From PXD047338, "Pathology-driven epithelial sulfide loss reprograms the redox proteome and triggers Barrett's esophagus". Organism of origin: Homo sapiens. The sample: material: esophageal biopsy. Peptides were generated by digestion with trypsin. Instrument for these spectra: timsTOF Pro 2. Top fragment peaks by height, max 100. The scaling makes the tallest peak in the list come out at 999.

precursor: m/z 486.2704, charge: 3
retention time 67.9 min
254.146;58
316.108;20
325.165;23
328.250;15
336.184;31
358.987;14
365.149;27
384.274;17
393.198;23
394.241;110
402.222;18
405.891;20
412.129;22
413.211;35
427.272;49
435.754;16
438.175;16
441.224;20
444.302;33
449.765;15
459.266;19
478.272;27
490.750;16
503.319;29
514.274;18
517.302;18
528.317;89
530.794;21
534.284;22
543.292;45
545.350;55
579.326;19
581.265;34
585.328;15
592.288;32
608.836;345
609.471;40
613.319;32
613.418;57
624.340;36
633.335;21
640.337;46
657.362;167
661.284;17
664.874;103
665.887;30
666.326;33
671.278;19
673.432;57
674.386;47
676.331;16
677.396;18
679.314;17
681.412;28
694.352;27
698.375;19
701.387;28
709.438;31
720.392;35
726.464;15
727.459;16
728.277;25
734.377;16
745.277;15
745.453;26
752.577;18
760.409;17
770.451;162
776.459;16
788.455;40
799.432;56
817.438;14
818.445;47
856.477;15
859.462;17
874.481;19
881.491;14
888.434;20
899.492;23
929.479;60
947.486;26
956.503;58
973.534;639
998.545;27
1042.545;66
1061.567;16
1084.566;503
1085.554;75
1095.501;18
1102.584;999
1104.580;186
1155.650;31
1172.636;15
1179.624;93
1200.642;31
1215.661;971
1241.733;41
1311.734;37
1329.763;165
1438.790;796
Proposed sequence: QLLEGELETLRR
Confidence: 0.99
Calculated mass: 1455.8045 Da; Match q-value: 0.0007; Source protein: Periplakin (PPL, O60437); Position in protein: 1474-1485; Organism: Homo sapiens
Labelled peaks:
444.302	y3
545.350	y4
674.386	y5
394.241	y6²⁺
973.534	y8
1102.584	y9
1215.661	y10
405.891	y10³⁺
664.874	y11²⁺
427.272	y3-NH3
528.317	y4-NH3
657.362	y5-NH3
770.451	y6-NH3
899.492	y7-NH3
449.765	y7-H2O²⁺
956.503	y8-NH3
478.272	y8-H2O²⁺
1084.566	y9-H2O
1085.554	y9-NH3
1311.734	y11-NH3
633.335	b11-NH3²⁺